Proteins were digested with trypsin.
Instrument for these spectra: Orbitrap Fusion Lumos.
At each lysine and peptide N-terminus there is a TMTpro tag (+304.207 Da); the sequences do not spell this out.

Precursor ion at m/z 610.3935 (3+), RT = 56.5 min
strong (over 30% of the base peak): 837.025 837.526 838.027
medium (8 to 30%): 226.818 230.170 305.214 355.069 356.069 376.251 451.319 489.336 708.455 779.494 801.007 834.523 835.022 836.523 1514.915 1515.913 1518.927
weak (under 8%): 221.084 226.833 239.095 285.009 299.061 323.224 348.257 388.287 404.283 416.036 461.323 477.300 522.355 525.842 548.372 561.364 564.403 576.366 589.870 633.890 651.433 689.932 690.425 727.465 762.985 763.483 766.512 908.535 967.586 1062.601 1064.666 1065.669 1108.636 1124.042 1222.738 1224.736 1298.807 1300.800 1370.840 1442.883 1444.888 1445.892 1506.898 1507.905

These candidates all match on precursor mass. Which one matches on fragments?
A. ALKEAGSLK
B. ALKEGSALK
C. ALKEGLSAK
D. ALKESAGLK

ALKEAGSLK, listed as A. Matches among the b and y ions: 14 for A, 10 for B, 10 for C and 10 for D.

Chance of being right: 99%
Labelled peaks:
intact tag: 305.21
a1: 348.26
b1: 376.25
y1: 451.32
b3^2+: 461.32
b2: 489.34
b4^2+: 525.84
b5^2+: 561.36
y2: 564.40
b6^2+: 589.87
y3: 651.43
b8^2+: 689.93
y4: 708.46
y8^2+: 727.47
y5: 779.49
y6: 908.54